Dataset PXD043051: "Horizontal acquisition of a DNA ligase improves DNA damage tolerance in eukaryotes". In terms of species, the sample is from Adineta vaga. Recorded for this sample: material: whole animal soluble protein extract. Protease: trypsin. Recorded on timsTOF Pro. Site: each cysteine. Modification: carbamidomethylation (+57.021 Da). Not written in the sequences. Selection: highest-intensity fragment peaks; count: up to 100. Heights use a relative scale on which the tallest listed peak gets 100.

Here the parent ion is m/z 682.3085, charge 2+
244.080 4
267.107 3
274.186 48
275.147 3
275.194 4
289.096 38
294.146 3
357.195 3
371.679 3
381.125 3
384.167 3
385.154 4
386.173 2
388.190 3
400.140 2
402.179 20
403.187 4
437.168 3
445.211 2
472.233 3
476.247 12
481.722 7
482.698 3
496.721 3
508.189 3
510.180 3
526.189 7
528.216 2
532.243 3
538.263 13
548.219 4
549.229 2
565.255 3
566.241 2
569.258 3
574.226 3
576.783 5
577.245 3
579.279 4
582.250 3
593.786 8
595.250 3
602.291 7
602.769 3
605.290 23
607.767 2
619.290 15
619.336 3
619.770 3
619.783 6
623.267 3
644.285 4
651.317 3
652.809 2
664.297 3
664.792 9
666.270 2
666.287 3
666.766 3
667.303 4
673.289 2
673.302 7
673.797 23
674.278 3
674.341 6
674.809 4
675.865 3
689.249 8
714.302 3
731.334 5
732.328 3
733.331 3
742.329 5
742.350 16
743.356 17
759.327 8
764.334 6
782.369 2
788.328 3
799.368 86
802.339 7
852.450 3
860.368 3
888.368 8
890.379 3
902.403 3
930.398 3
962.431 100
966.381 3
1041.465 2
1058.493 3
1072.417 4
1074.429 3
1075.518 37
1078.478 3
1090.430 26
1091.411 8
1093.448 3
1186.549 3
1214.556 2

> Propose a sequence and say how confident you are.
{"CQLYGHESDVR": "99%"}

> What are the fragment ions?
267.107 int. HE
274.186 y2+
289.096 b2+
294.146 y5-H2O++
371.679 y6++
384.167 b3-H2O+
385.154 b3-NH3+
402.179 b3+
476.247 y4+
481.722 y8++
538.263 y9++
548.219 b4-NH3+
593.786 y10-NH3++
595.250 b10++
602.291 y10++
605.290 y5+
673.302 precursor-H2O++
673.797 precursor-NH3++
731.334 a6+
742.350 y6+
759.327 b6+
799.368 y7+
860.368 a7+
888.368 b7+
962.431 y8+
1058.493 y9-NH3+
1072.417 b9-H2O+
1075.518 y9+
1090.430 b9+
1186.549 y10-NH3+

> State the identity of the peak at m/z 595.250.
You are looking at b10++ at m/z 595.250, which corresponds to the first 10 residues (CQLYGHESDV), charge 2+.